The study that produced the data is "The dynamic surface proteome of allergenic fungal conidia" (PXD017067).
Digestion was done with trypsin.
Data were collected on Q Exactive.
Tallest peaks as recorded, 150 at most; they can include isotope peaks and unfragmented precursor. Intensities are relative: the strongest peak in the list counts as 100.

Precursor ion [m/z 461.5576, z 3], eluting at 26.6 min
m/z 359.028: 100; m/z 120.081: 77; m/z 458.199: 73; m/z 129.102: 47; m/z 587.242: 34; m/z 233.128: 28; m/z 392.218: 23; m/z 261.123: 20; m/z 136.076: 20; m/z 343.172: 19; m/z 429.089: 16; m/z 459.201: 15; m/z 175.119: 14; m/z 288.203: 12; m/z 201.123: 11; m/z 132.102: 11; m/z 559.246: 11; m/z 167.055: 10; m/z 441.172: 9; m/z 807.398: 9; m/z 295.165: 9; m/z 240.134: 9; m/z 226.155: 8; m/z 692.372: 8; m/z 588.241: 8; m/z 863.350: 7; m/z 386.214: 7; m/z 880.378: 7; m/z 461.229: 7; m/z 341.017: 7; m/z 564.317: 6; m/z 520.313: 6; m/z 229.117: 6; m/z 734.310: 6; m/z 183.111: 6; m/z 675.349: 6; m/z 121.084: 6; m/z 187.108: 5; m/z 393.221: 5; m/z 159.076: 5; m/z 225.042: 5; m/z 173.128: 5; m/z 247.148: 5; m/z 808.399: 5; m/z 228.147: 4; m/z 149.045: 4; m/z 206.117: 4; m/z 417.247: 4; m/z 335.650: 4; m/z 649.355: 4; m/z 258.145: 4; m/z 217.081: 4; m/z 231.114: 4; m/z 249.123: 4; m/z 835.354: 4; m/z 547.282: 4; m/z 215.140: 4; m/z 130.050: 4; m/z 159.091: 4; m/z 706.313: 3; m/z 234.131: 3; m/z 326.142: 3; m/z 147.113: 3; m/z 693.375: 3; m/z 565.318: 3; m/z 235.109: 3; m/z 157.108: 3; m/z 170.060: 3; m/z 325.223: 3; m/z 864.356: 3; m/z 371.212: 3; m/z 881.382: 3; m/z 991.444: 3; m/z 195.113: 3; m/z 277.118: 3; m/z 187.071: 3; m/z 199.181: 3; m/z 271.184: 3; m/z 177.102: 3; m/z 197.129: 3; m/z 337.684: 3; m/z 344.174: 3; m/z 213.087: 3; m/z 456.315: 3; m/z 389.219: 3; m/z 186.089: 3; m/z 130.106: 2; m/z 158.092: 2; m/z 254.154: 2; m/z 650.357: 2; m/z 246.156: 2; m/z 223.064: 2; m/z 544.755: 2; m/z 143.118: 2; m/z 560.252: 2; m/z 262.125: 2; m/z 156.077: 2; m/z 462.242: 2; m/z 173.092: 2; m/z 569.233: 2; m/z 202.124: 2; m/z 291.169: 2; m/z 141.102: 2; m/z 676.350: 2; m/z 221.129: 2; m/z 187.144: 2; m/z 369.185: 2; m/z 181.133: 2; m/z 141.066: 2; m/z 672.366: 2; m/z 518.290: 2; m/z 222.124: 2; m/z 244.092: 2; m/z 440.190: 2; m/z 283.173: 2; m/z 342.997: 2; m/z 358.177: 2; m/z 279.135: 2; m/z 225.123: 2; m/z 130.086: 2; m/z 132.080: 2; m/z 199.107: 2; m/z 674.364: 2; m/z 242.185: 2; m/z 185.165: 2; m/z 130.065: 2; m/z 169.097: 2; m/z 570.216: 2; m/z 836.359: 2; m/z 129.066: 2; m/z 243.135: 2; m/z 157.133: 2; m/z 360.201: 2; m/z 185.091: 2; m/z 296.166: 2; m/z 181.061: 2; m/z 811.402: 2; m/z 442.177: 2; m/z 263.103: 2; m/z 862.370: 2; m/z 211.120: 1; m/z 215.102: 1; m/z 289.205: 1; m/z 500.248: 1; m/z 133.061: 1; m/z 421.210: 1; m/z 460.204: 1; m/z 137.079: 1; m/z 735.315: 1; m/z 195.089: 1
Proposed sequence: RADDEFEKPYL (confident, 99%)
Modifications: none; Formula: C62H91N15O21; Intensity explained: 40%; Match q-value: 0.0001; Measured neutral mass: 1381.651 Da; Termini: one end was not made by the enzyme
Assignments:
  120.08 immonium F
  121.08 immonium F isotope
  132.10 y1
  136.08 immonium Y
  137.08 immonium Y isotope
  211.12 b2-NH3
  228.15 b2
  295.17 y2
  296.17 y2 isotope
  326.14 b3-NH3
  343.17 b3
  344.17 b3 isotope
  389.22 internal KPY
  392.22 y3
  393.22 y3 isotope
  440.19 b4-H2O
  441.17 b4-NH3
  442.18 b4-NH3 isotope
  458.20 b4
  459.20 b4 isotope
  460.20 b4 2nd isotope
  520.31 y4
  544.76 b9^2
  559.25 a5
  560.25 a5 isotope
  569.23 b5-H2O
  570.22 b5-NH3
  587.24 b5
  588.24 b5 isotope
  649.36 y5
  650.36 y5 isotope
  706.31 a6
  734.31 b6
  735.32 b6 isotope
  835.35 a7
  836.36 a7 isotope
  863.35 b7
  864.36 b7 isotope
  991.44 b8